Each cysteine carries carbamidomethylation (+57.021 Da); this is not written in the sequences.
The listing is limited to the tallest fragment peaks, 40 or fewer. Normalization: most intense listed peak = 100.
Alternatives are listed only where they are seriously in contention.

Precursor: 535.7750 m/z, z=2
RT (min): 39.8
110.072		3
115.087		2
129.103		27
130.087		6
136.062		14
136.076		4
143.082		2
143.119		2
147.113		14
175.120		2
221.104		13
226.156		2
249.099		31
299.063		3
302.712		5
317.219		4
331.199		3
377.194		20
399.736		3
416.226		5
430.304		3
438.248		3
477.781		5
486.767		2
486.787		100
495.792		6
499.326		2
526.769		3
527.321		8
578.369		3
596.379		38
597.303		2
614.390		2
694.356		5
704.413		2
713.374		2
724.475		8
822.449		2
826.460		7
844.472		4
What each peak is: 110.072 (H immonium); 129.103 (y1-H2O); 130.087 (y1-NH3); 147.113 (y1); 221.104 (a2); 226.156 (internal KP); 249.099 (b2); 317.219 (y3); 377.194 (b3); 430.304 (y4); 486.787 (precursor-H3PO4++); 499.326 (y5-H3PO4); 526.769 (precursor-H2O++); 596.379 (y6-H3PO4); 597.303 (y5); 694.356 (y6); 713.374 (b7-H3PO4); 724.475 (y7-H3PO4); 822.449 (y7); 826.460 (b8-H3PO4)
Peptide candidates:
- [-17.0265]-QHKPS[+79.9663]LGIK (99%)
Modified residues: cyclisation to pyroglutamate on the N-terminus and phosphorylation on S5; Molecular formula: C45H76N13O15P; Precursor mass error: +3.1 ppm; Intensity explained: 79%; Backbone bonds with an ion: 6 of 8; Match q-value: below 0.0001; From protein: Ankyrin-2 (ANK2, Q01484); Residues: 1693-1701

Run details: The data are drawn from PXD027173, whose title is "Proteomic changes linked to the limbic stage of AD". Sample from Homo sapiens. Recorded for this sample: material: brain tissue, perirhinal cortex; clinical group: Alzheimer's disease (Braak stage III-IV); extract: Fe(III)-IMAC phosphopeptide enrichment. Protein cleavage by trypsin. Tandem mass spectra were obtained on Q Exactive HF by means of HCD fragmentation.